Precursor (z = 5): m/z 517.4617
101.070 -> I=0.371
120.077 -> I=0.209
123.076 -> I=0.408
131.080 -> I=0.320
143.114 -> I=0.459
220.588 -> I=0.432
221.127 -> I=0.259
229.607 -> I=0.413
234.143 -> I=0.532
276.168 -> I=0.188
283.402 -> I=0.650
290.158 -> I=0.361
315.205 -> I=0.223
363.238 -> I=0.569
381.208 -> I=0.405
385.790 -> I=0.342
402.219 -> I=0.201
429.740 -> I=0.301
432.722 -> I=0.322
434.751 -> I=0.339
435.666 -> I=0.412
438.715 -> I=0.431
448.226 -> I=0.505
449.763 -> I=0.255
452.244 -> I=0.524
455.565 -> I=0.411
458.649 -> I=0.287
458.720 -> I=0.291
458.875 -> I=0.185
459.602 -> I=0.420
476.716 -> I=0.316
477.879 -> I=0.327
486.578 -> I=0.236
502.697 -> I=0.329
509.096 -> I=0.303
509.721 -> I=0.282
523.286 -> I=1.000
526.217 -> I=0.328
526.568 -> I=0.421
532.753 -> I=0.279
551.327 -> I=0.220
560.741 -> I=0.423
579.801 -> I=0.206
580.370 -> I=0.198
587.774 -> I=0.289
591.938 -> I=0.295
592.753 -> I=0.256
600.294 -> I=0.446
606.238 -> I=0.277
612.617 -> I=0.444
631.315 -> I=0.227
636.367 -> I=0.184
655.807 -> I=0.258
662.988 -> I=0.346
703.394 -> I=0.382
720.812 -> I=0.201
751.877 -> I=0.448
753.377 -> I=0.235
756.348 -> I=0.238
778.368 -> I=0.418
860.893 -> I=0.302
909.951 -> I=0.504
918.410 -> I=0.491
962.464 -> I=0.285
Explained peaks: immonium Q = 101.07; immonium F = 120.08; a2 = 143.11; y2 = 234.14; b3-18 = 290.16; y3 = 381.21; b5-18 = 448.23; y4 = 452.24; y5 = 523.29; b11-17^2 = 532.75; y6 = 636.37; y14^2 = 751.88; b15-18^2 = 756.35; y17^2 = 909.95; b10-18 = 962.46
Leading candidate: GIHSAIDASQTPDVVFASILAAFSK and a calcium ion in place of two protons (+37.947 Da), position not fixed by the fragments
Confidence: 0.40
Lower-ranked matches: -

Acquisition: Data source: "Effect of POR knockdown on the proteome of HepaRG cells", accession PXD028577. Organism of origin: Homo sapiens. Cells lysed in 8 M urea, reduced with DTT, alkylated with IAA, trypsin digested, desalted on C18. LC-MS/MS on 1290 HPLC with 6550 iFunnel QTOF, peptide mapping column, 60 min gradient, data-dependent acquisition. Recorded for this sample: strain: HepaRG; material: differentiated HepaRG cells. The digestion used trypsin. The experiment used 6550 iFunnel Q-TOF LC/MS as its mass spectrometer.